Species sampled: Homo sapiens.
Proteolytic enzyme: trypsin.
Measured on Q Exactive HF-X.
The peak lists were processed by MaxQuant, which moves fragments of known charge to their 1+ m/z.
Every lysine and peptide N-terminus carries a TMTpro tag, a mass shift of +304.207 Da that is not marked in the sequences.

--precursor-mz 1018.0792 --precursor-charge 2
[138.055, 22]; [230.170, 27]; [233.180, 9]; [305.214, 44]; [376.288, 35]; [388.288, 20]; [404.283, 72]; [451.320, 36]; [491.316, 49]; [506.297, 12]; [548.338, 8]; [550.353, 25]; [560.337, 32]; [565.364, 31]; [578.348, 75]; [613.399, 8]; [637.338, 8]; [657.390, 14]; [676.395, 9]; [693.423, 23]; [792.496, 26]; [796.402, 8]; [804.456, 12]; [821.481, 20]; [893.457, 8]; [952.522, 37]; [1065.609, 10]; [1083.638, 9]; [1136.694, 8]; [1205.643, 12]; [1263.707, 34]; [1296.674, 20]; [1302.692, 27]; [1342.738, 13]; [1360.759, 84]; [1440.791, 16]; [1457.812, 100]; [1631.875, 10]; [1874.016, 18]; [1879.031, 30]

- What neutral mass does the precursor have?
  Mass (neutral) 2034.144 Da, computed as (m/z − 1.00728) × 2.

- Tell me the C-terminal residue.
  Lysine (K).

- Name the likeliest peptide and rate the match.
  VSSPPPTIMQQNK
ID confidence: very high, 99%
Competing matches: -

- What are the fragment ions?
  tag ion (305.214), a1 (376.288), b1 (404.283), y1 (451.320), b2 (491.316), internal PPPTI (506.297), y2-NH3 (548.338), a3 (550.353), b3-H2O (560.337), y2 (565.364), b3 (578.348), internal PPPTIM (637.338), b4-H2O (657.390), y3-NH3 (676.395), y3 (693.423), y4-NH3 (804.456), y4 (821.481), y5 (952.522), y6 (1065.609), b8 (1083.638), y8 (1263.707), b10 (1342.738), y9 (1360.759), y10-NH3 (1440.791), y10 (1457.812), y12 (1631.875)